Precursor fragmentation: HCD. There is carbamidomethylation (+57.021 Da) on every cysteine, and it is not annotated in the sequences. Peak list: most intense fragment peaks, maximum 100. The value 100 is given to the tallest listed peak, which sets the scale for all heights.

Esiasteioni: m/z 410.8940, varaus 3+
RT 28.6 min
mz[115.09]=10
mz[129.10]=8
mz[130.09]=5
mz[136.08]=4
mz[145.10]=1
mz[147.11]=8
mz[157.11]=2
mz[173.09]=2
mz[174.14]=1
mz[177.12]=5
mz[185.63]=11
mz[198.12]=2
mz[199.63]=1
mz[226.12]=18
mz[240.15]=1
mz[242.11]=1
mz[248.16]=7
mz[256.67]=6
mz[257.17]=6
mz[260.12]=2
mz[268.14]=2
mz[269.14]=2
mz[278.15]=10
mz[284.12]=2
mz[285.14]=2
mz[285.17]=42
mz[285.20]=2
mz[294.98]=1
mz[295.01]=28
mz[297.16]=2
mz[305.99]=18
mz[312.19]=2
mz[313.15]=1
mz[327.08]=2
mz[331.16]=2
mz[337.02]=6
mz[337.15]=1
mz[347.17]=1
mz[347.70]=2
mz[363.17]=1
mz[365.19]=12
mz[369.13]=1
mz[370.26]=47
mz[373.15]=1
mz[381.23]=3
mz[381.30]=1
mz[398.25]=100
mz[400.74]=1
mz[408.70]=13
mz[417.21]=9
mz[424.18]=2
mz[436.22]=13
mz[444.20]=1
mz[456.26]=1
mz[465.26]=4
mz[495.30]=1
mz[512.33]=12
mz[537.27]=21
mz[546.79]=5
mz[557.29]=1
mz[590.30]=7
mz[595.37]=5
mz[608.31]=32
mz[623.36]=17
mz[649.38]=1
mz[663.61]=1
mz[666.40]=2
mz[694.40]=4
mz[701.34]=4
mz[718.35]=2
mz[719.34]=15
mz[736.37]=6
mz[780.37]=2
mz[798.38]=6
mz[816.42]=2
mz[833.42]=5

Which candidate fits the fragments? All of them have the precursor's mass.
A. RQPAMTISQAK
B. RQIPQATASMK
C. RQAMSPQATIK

Option B: RQIPQATASMK. b and y ion matches: 2 for A, 19 for B and 2 for C.

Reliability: 99%
Fragment ions: 129.10 y1-H2O, 130.09 y1-NH3, 145.10 internal AT-CO, 147.11 y1, 173.09 internal AT, 198.12 internal PQ-CO, 199.63 b3²⁺, 226.12 internal PQ, 242.11 internal TAS-H2O, 248.16 b4²⁺, 257.17 a2, 260.12 internal TAS, 268.14 b2-NH3, 269.14 y5²⁺, 278.15 y2, 285.17 b2, 297.16 internal PQA, 312.19 b5²⁺, 331.16 internal ATAS, 347.70 b6²⁺, 365.19 y3, 370.26 a3, 381.23 b3-NH3, 398.25 b3, 408.70 y8-NH3²⁺, 417.21 y8²⁺, 436.22 y4, 495.30 b4, 537.27 y5, 590.30 y6-H2O, 595.37 a5, 608.31 y6, 623.36 b5, 666.40 a6, 694.40 b6, 718.35 y7-H2O, 719.34 y7-NH3, 736.37 y7, 833.42 y8